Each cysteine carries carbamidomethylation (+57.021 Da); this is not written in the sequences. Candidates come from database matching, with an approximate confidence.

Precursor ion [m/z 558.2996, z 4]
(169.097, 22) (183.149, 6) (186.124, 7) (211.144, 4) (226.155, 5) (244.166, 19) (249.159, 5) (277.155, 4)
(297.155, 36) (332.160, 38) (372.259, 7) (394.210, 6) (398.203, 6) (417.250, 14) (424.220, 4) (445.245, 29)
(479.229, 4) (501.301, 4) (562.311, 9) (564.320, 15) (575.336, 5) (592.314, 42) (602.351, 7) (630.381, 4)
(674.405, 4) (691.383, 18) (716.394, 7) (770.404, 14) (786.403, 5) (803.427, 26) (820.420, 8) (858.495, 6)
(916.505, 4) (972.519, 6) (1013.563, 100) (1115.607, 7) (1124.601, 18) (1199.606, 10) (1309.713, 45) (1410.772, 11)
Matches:
- PAYIFVETPAQPLSNTEKPK - 0.99
Theoretical neutral mass: 2229.1681 Da
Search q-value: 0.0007
Protein match: sphingolipid C(9)-methyltransferase (SMACR_02133, A0A8S8ZW78)
Taxon: Sordaria macrospora
Fragment matches: [(244.17, "y2"), (372.26, "y3"), (501.30, "y4"), (602.35, "y5"), (716.39, "y6"), (803.43, "y7"), (916.51, "y8"), (1013.56, "y9"), (1309.71, "y12"), (1410.77, "y13"), (770.40, "y14++"), (169.10, "b2"), (332.16, "b3"), (445.25, "b4"), (592.31, "b5"), (691.38, "b6"), (820.42, "b7"), (226.16, "y2-H2O"), (786.40, "y7-NH3"), (1124.60, "y10-NH3"), (562.31, "y10-H2O++"), (1199.61, "b11-H2O"), (417.25, "a4"), (564.32, "a5"), (183.15, "internal-PL-CO"), (211.14, "internal-PL"), (249.16, "internal-YI-CO"), (277.16, "internal-YI"), (297.16, "internal-PAQ"), (394.21, "internal-PAQP"), (398.20, "internal-TPAQ"), (424.22, "internal-YIF")]

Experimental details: Material from Sordaria macrospora was analysed. Recorded for this sample: material: mycelium; medium: biomalt maize medium (BMM), liquid; time: 3 days growth; extract: anti-TagRFP-T pulldown, in-gel tryptic digest. Cleavage enzyme: trypsin. Instrument = Q Exactive HF. Note that fragments of known charge are reported as if singly charged.